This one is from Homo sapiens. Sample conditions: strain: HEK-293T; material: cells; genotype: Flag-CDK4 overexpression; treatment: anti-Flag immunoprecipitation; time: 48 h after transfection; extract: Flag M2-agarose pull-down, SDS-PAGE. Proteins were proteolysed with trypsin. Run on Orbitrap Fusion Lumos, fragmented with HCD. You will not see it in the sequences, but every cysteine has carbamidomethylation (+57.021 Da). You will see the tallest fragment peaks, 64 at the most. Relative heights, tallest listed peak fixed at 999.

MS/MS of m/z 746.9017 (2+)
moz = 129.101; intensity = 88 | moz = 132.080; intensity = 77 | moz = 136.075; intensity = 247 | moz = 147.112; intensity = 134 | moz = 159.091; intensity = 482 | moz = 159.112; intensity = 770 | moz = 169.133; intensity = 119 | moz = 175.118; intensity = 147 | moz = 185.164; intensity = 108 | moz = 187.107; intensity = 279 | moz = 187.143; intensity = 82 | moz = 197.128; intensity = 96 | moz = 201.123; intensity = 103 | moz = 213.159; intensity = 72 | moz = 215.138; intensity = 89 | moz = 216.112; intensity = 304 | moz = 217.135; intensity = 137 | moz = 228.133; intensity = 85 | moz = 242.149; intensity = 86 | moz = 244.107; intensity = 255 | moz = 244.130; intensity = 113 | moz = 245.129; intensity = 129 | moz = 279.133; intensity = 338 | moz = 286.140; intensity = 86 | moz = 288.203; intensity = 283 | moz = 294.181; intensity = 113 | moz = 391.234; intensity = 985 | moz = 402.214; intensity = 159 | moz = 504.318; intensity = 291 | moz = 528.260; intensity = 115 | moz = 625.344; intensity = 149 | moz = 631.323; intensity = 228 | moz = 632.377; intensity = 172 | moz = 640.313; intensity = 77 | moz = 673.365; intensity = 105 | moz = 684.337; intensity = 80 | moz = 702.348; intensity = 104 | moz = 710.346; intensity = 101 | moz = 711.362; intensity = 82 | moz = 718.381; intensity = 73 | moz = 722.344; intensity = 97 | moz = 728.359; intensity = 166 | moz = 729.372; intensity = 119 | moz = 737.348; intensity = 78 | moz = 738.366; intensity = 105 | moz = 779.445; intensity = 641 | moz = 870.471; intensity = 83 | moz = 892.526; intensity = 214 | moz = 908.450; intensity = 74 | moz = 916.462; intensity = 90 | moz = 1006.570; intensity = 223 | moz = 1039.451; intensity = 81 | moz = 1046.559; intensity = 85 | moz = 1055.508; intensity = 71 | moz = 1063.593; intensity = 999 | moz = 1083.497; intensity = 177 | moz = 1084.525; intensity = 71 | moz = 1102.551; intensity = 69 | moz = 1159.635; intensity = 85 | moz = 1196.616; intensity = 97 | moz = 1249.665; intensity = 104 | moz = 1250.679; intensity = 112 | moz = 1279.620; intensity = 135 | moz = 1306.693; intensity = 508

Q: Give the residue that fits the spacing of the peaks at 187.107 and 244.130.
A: The two peaks differ by 57.023; this matches glycine (G), residue mass 57.021.

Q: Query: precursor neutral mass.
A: 1491.789 Da = 2 × (m/z − 1.00728).

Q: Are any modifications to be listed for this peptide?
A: No, none.

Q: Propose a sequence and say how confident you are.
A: SVGWGNIFQLPFK
Confidence: secure

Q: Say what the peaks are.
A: y1-H2O at 129.101, y1 at 147.112, Imm-W at 159.091, a2 at 159.112, b2 at 187.107, internal GW-CO at 216.112, internal PF-CO at 217.135, internal NI at 228.133, internal QL at 242.149, internal GW at 244.107, b3 at 244.130, internal PF at 245.129, y2 at 294.181, y3 at 391.234, y4 at 504.318, y10++ at 625.344, y5 at 632.377, y6 at 779.445, y7 at 892.526, y8 at 1006.570, y9-NH3 at 1046.559, y9 at 1063.593, y10 at 1249.665, y11 at 1306.693

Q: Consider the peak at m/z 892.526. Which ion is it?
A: Assignment for m/z 892.526: y7, i.e. the last 7 residues (IFQLPFK), charge 1+.